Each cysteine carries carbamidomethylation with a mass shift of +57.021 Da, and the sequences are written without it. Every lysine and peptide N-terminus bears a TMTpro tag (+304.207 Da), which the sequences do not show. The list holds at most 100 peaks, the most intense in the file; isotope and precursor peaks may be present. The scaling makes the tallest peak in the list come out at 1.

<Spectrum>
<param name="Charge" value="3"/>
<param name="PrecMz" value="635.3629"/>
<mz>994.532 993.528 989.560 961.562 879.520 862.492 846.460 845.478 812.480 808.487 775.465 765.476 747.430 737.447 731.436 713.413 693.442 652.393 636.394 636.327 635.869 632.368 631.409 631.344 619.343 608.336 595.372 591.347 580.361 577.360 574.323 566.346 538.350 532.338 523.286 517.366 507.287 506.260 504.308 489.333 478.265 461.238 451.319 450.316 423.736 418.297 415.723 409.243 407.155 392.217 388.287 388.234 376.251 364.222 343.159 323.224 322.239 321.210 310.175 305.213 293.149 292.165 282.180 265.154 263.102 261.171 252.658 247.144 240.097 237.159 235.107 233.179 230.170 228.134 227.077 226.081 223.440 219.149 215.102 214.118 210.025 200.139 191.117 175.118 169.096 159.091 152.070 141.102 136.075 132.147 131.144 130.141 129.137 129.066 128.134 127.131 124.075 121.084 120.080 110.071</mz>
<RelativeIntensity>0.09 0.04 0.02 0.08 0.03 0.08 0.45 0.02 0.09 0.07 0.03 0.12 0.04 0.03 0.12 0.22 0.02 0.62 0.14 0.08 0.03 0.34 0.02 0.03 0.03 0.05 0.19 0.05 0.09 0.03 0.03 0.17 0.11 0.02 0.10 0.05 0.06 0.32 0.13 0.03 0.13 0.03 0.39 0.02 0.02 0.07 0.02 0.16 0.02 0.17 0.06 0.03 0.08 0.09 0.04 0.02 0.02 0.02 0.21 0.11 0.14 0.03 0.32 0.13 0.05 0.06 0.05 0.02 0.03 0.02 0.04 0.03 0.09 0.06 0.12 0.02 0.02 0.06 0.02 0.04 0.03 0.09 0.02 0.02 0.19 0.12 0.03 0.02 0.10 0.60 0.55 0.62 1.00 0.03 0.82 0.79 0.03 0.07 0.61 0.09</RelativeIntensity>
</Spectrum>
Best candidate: AQQVDFVVFDK (confidence 99%)
Theoretical neutral mass: 1903.0700 Da
Precursor error: -1.7 ppm
Backbone bonds with an ion: 10 of 10
Stretches of unproven order: none
What each peak is: 129.137 is reporter, 128.134 is reporter, 127.131 is reporter, 130.141 is reporter, 120.080 is F immonium, 132.147 is reporter, 131.144 is reporter, 846.460 is b5, 451.319 is y1, 632.368 is b3, 713.413 is y3, 566.346 is y2, 504.308 is b2, 731.436 is b4, 305.213 is cleaved tag, 812.480 is y4, 376.251 is b1, 121.084 is F immonium iso1, 343.159 is int. QVD, 993.528 is b6, 461.238 is int. VDFV

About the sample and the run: Digestion of the proteins employed trypsin. The data come from Orbitrap Exploris 480. The peak lists were processed by MaxQuant, which moves fragments of known charge to their 1+ m/z.